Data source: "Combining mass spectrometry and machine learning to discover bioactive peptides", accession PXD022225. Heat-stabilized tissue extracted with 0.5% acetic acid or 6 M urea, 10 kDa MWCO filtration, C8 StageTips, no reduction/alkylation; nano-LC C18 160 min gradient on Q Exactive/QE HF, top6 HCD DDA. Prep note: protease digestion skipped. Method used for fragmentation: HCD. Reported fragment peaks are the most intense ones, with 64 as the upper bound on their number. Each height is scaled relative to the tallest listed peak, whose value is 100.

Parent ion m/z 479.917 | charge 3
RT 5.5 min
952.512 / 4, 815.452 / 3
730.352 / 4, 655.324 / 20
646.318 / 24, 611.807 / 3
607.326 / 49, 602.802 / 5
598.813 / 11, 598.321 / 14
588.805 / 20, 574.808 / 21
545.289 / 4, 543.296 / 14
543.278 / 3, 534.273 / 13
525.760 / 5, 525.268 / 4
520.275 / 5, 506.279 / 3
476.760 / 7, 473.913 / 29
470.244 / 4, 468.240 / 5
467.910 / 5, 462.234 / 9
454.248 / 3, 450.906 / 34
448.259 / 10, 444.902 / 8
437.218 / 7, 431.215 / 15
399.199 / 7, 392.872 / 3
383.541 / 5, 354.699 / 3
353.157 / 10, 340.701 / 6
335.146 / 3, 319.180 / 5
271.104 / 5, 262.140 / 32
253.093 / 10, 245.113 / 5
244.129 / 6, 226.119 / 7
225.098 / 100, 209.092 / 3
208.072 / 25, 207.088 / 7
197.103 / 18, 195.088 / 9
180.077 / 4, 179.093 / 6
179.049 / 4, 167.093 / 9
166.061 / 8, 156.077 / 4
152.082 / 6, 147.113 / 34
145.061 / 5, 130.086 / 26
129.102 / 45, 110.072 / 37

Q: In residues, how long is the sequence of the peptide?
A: 12 residues long.

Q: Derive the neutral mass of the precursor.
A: From (m/z − 1.00728) × 3 we get 1436.729 Da.

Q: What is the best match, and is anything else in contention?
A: SHQKRAPSFHDK
Chance of being right: 99%

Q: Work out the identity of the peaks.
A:
- y1 +K, 147.113
- y2 +D, 262.140
- y3 +H, 399.199
- y6 +PSF, 730.352
- y9++ +KRA, 543.296
- y10++ +Q, 607.326
- y11+++ +H, 450.906
- b2 +SH, 225.098
- b3 +Q, 353.157
- b5++ +KR, 319.180
- b6++ +A, 354.699
- b9++ +PSF, 520.275
- b10++ +H, 588.805
- b11++ +D, 646.318
- y1-H2O, 129.102
- y1-NH3, 130.086
- y2-H2O, 244.129
- y2-NH3, 245.113
- y8-H2O++, 470.244
- y10-H2O++, 598.321
- y10-NH3++, 598.813
- b2-H2O, 207.088
- b3-H2O, 335.146
- a2, 197.103
- precursor-H2O+++, 473.913
- int. HD, 253.093
- imm H, 110.072